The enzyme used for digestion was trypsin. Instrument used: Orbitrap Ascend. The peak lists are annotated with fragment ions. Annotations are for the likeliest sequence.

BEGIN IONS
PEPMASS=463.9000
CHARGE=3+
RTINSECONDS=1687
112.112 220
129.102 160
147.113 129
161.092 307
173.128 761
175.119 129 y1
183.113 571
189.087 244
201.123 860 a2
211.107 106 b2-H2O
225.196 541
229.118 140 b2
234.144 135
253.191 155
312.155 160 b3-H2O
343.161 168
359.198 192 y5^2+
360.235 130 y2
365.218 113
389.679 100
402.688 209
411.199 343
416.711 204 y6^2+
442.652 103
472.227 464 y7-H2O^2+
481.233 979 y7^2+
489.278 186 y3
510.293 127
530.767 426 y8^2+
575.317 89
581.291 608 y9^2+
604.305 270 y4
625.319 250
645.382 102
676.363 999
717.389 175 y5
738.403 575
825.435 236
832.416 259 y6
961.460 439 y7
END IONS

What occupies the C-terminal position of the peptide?
The residue is arginine (R).

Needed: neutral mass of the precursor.
With 1.00728 as the proton mass, (m/z − 1.00728) × 3 = 1388.678 Da.

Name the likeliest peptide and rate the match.
EVTVEDLDEK(+57.02)R
P(correct): 0.90